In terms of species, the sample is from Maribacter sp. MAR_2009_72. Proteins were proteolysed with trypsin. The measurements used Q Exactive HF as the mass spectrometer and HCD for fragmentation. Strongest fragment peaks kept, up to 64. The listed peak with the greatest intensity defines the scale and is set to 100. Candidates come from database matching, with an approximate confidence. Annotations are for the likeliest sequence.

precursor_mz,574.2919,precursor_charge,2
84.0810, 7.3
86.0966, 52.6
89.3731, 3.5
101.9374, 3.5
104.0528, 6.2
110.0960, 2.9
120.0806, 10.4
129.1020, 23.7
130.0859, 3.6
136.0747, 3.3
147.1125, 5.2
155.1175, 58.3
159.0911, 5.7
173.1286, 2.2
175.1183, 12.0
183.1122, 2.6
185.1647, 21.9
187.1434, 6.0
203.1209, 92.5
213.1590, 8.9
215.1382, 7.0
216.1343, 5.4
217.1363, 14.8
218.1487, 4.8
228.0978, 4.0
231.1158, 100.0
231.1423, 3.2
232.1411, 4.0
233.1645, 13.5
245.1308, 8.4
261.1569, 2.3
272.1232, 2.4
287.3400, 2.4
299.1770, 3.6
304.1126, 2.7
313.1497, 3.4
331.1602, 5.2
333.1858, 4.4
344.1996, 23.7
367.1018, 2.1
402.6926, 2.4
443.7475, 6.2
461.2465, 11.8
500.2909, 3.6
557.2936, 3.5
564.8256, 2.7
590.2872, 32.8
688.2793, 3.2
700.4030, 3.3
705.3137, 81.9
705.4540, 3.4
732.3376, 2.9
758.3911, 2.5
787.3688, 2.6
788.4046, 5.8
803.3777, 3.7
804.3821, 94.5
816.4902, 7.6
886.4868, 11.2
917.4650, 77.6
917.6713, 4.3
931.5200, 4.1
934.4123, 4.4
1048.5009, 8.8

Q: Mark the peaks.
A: y1+ = 175.12, y2+ = 232.14, y3+ = 333.19, y4+ = 461.25, y5+ = 590.29, y6+ = 705.31, y7+ = 804.38, y7++ = 402.69, y8+ = 917.47, y9+ = 1048.50, b2+ = 231.12, b3+ = 344.20, y6-NH3+ = 688.28, a2+ = 203.12, int. IV-CO = 185.16, int. IV = 213.16, int. MI-CO = 217.14, int. MI = 245.13, immonium L/I = 86.10, immonium M = 104.05

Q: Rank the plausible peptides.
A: VMIVDEQTGR
Conf.: 0.99
Alternative assignments: none found

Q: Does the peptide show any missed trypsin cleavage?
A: Missed cleavages: none.

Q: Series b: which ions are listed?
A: b2 and b3.

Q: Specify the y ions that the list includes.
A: y1, y2, y3, y4, y5, y6, y7, y8 and y9.

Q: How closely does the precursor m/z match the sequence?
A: The calculated m/z is 574.2924, so the error is -0.9 ppm.